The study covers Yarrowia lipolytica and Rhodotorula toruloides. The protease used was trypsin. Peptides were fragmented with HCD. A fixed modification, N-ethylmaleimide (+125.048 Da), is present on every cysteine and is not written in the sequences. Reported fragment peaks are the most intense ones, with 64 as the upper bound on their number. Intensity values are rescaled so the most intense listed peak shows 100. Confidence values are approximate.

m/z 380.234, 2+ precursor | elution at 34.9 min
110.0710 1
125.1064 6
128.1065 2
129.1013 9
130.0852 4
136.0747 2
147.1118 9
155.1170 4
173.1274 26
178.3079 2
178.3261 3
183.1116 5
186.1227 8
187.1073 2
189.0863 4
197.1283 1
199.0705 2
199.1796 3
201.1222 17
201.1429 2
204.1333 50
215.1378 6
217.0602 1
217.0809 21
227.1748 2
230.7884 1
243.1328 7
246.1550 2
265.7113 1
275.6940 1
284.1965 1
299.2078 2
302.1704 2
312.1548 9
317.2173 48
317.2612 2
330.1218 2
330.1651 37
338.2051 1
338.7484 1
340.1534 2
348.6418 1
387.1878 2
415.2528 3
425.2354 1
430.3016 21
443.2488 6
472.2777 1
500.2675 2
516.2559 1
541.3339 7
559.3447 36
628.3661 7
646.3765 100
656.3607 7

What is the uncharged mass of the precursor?
758.453 Da, i.e. (m/z − 1.00728) × 2.

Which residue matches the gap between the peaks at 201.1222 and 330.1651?
The step is 129.0429; glutamate (E) has residue mass 129.0426 and matches it.

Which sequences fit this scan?
LSEIIGK
ID confidence: confident

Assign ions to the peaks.
129.1013 y1-H2O, 130.0852 y1-NH3, 147.1118 y1, 173.1274 a2, 183.1116 b2-H2O, 186.1227 y2-H2O, 187.1073 y2-NH3, 189.0863 internal SE-CO, 199.0705 internal SE-H2O, 199.1796 internal II-CO, 201.1222 b2, 204.1333 y2, 215.1378 internal EI-CO, 217.0809 internal SE, 227.1748 internal II, 243.1328 internal EI, 284.1965 internal IIG, 299.2078 y3-H2O, 302.1704 a3, 312.1548 b3-H2O, 317.2173 y3, 330.1651 b3, 415.2528 a4, 425.2354 b4-H2O, 430.3016 y4, 443.2488 b4, 541.3339 y5-H2O, 559.3447 y5, 628.3661 y6-H2O, 646.3765 y6

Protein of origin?
argininosuccinate lyase (Rt10032_c02g1096, A0A511K9S5, Rhodotorula toruloides), residues 99 to 105 (other genes whose proteins hold it: 2).

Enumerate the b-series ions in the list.
b2, b3 and b4.

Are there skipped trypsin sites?
Missed sites: 0.